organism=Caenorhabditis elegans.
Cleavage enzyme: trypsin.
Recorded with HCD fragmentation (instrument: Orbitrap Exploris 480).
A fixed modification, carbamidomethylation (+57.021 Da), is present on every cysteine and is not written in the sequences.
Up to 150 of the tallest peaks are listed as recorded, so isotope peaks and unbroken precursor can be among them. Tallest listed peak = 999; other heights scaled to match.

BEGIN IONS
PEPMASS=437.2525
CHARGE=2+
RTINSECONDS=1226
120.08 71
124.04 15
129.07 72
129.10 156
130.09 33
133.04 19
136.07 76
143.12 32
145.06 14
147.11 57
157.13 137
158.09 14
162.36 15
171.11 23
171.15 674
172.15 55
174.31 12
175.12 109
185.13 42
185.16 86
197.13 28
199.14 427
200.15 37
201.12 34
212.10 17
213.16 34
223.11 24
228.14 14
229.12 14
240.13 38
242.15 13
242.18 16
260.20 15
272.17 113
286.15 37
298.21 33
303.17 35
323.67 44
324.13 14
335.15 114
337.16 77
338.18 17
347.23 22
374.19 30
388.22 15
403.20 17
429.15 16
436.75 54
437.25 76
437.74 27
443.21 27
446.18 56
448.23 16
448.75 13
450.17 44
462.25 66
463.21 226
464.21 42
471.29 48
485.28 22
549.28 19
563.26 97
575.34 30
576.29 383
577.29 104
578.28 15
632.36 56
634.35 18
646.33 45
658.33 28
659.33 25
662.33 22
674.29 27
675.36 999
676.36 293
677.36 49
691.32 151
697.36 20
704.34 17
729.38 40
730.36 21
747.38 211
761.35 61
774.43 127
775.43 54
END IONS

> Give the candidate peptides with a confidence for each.
VVVLCQR
Probability correct: 0.99
Alternatives: none

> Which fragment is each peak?
133.04: imm C(cam)
158.09: y(1)-NH3
171.15: a(2)
172.15: a(2) iso1
175.12: y(1)
185.16: internal-VL-CO
199.14: b(2)
200.15: b(2) iso1
213.16: internal-VL
286.15: y(2)-NH3
298.21: b(3)
303.17: y(2)
338.18: y(5)^2
446.18: y(3)-NH3
463.21: y(3)
464.21: y(3) iso1
576.29: y(4)
577.29: y(4) iso1
658.33: y(5)-NH3
675.36: y(5)
676.36: y(5) iso1
677.36: y(5) iso2
774.43: y(6)
775.43: y(6) iso1

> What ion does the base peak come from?
The signal at m/z 675.36 is annotated y(5): the last 5 residues (VLCQR), charge 1+.

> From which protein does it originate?
Kinetochore-associated protein rod-1 (rod-1, Q20849), residues 1906 to 1912.

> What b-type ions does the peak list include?
b2 and b3.

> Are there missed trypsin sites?
There are none.